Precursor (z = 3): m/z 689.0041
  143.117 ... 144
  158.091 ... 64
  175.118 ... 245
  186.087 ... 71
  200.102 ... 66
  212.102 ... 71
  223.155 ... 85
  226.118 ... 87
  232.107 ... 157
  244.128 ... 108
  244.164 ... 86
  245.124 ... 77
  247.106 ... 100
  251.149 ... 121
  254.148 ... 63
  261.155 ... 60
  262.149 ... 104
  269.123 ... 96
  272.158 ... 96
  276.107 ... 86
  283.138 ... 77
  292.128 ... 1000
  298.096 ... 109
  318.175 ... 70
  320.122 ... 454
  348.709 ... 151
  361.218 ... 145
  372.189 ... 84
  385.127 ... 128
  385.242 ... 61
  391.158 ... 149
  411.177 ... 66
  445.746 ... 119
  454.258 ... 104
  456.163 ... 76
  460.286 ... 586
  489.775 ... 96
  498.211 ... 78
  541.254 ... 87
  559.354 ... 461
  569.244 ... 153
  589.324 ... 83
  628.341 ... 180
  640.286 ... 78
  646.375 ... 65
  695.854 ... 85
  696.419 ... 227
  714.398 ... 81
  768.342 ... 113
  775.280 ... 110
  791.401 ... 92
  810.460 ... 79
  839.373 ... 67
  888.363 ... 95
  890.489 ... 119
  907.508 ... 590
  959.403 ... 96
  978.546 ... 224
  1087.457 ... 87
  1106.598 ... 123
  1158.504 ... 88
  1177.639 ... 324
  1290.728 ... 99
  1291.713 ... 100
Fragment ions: y1 = 175.118, y2 = 262.149, y3 = 361.218, y4 = 460.286, y5 = 559.354, y6 = 696.419, y6^2 = 348.709, y7 = 810.460, y8 = 907.508, y8^2 = 454.258, y9 = 978.546, y9^2 = 489.775, y10 = 1106.598, y11 = 1177.639, y11^2 = 589.324, y12 = 1290.728, y13^2 = 714.398, b2 = 320.122, b3 = 391.158, b6 = 775.280, b7 = 888.363, b8 = 959.403, b9 = 1087.457, b10 = 1158.504, y1-NH3 = 158.091, y2-NH3 = 245.124, y8-NH3 = 890.489, y8-NH3^2 = 445.746, a2 = 292.128, int(AQ) = 200.102, int(PN) = 212.102, int(HL-CO) = 223.155, int(HL) = 251.149, int(APN) = 283.138, int(C(cam)H) = 298.096, int(SC(cam)H) = 385.127, int(VVVS) = 385.242, int(C(cam)HL) = 411.177, int(ASC(cam)H) = 456.163, int(SC(cam)HL) = 498.211
Candidates: {"(cam)-DFASC(cam)HLAQAPNHVVVSR": 0.75}
Observed mass: 2063.990 Da

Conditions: The proteins had been digested by trypsin. These are HCD spectra.